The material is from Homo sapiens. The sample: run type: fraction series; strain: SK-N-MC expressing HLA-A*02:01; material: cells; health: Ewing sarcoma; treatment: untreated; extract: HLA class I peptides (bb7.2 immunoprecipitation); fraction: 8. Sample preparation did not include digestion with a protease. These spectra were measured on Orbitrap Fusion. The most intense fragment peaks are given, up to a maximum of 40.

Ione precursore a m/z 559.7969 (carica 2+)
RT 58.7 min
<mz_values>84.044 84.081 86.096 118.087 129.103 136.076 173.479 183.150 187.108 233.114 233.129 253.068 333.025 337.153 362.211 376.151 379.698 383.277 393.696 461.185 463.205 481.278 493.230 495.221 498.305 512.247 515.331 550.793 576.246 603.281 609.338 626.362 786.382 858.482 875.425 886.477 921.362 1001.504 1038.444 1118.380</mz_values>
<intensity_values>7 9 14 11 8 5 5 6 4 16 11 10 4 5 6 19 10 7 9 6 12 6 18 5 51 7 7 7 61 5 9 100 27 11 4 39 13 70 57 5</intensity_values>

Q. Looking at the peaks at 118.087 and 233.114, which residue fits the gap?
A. Observed 115.027, residue mass 115.027, matched to aspartate (D).

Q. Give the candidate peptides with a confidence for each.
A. RILDQPYDV
Est. probability: 0.99

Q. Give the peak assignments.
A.
118.087  y1
233.114  y2
493.230  y4
383.277  b3
498.305  b4
626.362  b5
362.211  b6++
886.477  b7
1001.504  b8
603.281  y5-H2O
481.278  b4-NH3
609.338  b5-NH3
858.482  a7
550.793  precursor-H2O++
376.151  internal PYD
84.044  imm. Q-NH3
86.096  imm. L/I
136.076  imm. Y

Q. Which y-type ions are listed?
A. y1, y2 and y4.